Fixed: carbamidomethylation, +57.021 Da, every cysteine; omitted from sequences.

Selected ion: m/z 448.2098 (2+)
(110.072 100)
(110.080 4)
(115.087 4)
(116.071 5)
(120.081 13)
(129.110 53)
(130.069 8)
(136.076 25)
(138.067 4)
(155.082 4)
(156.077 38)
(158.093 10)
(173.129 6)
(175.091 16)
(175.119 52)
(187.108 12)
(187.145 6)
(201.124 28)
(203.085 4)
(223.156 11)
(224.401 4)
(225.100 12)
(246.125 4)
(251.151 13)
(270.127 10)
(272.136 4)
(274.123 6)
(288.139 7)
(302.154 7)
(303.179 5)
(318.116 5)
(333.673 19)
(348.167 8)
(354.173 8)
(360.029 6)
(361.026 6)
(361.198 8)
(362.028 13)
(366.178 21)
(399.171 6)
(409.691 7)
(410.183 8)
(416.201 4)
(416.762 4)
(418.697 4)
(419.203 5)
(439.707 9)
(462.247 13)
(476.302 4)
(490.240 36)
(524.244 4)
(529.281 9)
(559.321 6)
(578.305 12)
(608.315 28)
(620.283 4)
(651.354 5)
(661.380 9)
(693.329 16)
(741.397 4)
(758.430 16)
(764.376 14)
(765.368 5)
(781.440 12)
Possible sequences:
- MADFQAGR (confident, 98%)
Modified residues: none | Elemental formula: C37H58N12O12S | Theoretical neutral mass: 894.4018 Da | Mass error: +3.6 ppm | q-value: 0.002 | Source protein: Plectin (PLEC, Q15149) | Protein's organism: Homo sapiens | Observed mass: 894.405 Da | Stretches of unproven order: F4-Q5, A6-G7
Fragment matches:
(110.072 100) [unknown]
(110.080 4) [unknown]
(115.087 4) [unknown]
(116.071 5) [unknown]
(120.081 13) [imm F]
(129.110 53) [unknown]
(130.069 8) [unknown]
(136.076 25) [unknown]
(138.067 4) [unknown]
(155.082 4) [unknown]
(156.077 38) [unknown]
(158.093 10) [y1-NH3]
(173.129 6) [unknown]
(175.091 16) [a2]
(175.119 52) [y1]
(187.108 12) [unknown]
(187.145 6) [unknown]
(201.124 28) [unknown]
(203.085 4) [b2]
(223.156 11) [unknown]
(224.401 4) [unknown]
(225.100 12) [unknown]
(246.125 4) [unknown]
(251.151 13) [unknown]
(270.127 10) [unknown]
(272.136 4) [unknown]
(274.123 6) [unknown]
(288.139 7) [unknown]
(302.154 7) [unknown]
(303.179 5) [y3]
(318.116 5) [b3]
(333.673 19) [unknown]
(348.167 8) [unknown]
(354.173 8) [unknown]
(360.029 6) [unknown]
(361.026 6) [unknown]
(361.198 8) [unknown]
(362.028 13) [unknown]
(366.178 21) [unknown]
(399.171 6) [unknown]
(409.691 7) [unknown]
(410.183 8) [unknown]
(416.201 4) [unknown]
(416.762 4) [unknown]
(418.697 4) [unknown]
(419.203 5) [unknown]
(439.707 9) [unknown]
(462.247 13) [unknown]
(476.302 4) [unknown]
(490.240 36) [unknown]
(524.244 4) [unknown]
(529.281 9) [unknown]
(559.321 6) [unknown]
(578.305 12) [y5]
(608.315 28) [unknown]
(620.283 4) [unknown]
(651.354 5) [unknown]
(661.380 9) [unknown]
(693.329 16) [y6]
(741.397 4) [unknown]
(758.430 16) [unknown]
(764.376 14) [y7]
(765.368 5) [unknown]
(781.440 12) [unknown]

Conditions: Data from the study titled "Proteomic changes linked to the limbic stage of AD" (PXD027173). Species sampled: Homo sapiens. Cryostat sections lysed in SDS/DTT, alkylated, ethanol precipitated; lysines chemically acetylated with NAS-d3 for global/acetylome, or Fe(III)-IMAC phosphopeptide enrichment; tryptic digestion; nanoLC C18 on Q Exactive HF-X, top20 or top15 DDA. Experimental condition: material: brain tissue, entorhinal cortex; clinical group: Alzheimer's disease (Braak stage III-IV); extract: NAS-d3 chemical acetylation, unenriched peptides (global proteome and acetylome). The peptides result from digestion with trypsin. Fragmentation was done with HCD.